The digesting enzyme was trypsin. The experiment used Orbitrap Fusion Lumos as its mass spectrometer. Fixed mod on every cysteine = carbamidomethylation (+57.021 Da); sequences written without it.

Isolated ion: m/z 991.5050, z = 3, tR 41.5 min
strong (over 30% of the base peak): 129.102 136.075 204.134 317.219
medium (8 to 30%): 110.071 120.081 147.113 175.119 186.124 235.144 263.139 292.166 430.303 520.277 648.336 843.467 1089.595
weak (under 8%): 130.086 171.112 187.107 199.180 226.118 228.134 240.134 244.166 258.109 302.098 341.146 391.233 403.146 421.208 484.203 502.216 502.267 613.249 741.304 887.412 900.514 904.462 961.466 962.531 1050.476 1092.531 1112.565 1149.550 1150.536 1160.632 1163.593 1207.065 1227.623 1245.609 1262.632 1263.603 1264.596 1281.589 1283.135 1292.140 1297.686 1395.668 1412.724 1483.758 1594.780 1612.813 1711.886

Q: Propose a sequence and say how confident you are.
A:
1. VYKEQTGEDVIVQADHAGLECSIILGK: near certain

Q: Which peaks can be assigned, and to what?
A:
147.113 → y1
204.134 → y2
317.219 → y3
430.303 → y4
1089.595 → y10
1160.632 → y11
1297.686 → y12
1412.724 → y13
1483.758 → y14
1112.565 → y21(2+)
263.139 → b2
391.233 → b3
520.277 → b4
648.336 → b5
1050.476 → b9
1149.550 → b10
1262.632 → b11
129.102 → y1-H2O
130.086 → y1-NH3
186.124 → y2-H2O
187.107 → y2-NH3
1594.780 → y15-NH3
1283.135 → y24-NH3(2+)
502.267 → b4-H2O
1245.609 → b11-NH3
1207.065 → b22-NH3(2+)
1263.603 → b23-NH3(2+)
235.144 → a2
171.112 → int(GL)
228.134 → int(VQ)
258.109 → int(EQ)
292.166 → int(YK)
302.098 → int(GED)
403.146 → int(TGED)
421.208 → int(YKE)
110.071 → H immonium
136.075 → Y immonium